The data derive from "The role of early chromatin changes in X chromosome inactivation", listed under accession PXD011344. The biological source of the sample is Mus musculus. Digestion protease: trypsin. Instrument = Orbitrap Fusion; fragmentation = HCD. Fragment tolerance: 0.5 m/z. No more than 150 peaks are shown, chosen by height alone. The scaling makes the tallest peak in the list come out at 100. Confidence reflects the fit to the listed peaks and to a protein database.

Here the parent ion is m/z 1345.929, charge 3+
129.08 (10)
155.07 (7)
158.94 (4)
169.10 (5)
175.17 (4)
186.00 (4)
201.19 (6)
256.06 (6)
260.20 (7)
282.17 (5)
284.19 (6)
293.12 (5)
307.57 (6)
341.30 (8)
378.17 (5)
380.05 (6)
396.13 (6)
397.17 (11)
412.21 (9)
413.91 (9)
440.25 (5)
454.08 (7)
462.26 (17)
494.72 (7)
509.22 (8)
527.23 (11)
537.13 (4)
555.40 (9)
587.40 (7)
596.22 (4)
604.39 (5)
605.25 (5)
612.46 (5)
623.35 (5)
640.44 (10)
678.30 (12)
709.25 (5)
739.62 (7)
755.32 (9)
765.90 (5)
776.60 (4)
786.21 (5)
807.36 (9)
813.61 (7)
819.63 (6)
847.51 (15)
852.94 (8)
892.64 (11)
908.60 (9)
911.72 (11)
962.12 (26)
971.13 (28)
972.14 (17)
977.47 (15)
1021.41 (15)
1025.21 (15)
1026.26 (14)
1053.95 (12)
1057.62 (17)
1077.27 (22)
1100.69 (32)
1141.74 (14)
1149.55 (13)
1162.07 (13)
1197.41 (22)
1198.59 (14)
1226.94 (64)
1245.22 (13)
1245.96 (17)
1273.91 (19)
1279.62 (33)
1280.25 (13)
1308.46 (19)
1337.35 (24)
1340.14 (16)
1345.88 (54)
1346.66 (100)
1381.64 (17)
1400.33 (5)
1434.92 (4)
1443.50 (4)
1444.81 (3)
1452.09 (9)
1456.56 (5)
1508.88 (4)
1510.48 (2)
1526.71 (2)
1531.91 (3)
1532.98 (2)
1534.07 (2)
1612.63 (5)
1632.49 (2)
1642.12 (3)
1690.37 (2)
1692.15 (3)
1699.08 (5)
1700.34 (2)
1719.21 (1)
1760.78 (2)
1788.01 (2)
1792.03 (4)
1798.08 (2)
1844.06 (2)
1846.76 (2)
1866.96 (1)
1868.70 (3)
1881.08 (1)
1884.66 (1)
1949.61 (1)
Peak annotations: 129.08 (y1-H2O), 201.19 (b2), 260.20 (y2), 284.19 (b3-H2O), 341.30 (b4-H2O), 462.26 (y4), 509.22 (b6-H2O), 527.23 (b6), 640.44 (b7), 678.30 (y6), 739.62 (y13(2+)), 755.32 (b8), 807.36 (y7), 911.72 (y16(2+)), 962.12 (y17(2+)), 977.47 (y9), 1057.62 (b19(2+)), 1077.27 (y19(2+)), 1141.74 (y20(2+)), 1226.94 (y32(3+)), 1280.25 (b23(2+)), 1308.46 (y35(3+)), 1340.14 (precursor-H2O(3+)), 1452.09 (y25(2+)), 1699.08 (y29(2+)), 1788.01 (b32(2+))
First choice: LSTGPALDSEYSEEFQEDDTQSEKEQDAVETDAMIK [very high, 99%]
Molecular formula: C168H259N41O72S
Theoretical neutral mass: 4034.7586 Da
Share of listed intensity explained: 31%
Bond coverage: 17 of 35
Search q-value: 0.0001
Taxon: Mus musculus
Neutral mass: 4034.765 Da